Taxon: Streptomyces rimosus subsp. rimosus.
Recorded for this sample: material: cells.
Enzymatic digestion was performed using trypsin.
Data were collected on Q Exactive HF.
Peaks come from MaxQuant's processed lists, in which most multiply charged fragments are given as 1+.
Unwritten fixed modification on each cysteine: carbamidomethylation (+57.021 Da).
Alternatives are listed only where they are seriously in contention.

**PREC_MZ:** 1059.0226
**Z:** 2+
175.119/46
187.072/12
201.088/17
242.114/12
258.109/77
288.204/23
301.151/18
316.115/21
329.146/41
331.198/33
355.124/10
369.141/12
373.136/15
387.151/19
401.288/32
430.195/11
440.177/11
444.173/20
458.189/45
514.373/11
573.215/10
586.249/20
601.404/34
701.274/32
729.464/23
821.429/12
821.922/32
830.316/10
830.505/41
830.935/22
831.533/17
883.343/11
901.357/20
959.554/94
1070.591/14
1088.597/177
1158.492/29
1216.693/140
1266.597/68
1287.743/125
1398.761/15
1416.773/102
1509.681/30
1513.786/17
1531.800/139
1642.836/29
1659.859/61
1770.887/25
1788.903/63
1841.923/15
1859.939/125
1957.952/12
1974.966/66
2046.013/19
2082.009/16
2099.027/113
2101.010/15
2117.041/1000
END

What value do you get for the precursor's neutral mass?
Multiplying (m/z − 1.00728) by 2 gives a neutral mass of 2116.031 Da.

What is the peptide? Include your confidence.
  AADAEQDEAKEETQSLLLR (prob. 0.99)

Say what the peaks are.
175.119 → y1
288.204 → y2
401.288 → y3
514.373 → y4
601.404 → y5
729.464 → y6
830.505 → y7
959.554 → y8
1088.597 → y9
1216.693 → y10
1416.773 → y12
1531.800 → y13
1659.859 → y14
1788.903 → y15
1859.939 → y16
1974.966 → y17
2046.013 → y18
258.109 → b3
329.146 → b4
458.189 → b5
586.249 → b6
701.274 → b7
830.316 → b8
901.357 → b9
1158.492 → b11
1070.591 → y9-H2O
1398.761 → y12-H2O
1513.786 → y13-H2O
1642.836 → y14-NH3
821.429 → y14-H2O^2
821.922 → y14-NH3^2
1770.887 → y15-H2O
1841.923 → y16-H2O
1957.952 → y17-NH3
440.177 → b5-H2O
883.343 → b9-H2O
301.151 → a4
430.195 → a5
2117.041 → precursor
187.072 → int AD
201.088 → int AE
316.115 → int DAE
355.124 → int EQD-H2O
373.136 → int EQD
387.151 → int ADAE
444.173 → int DAEQ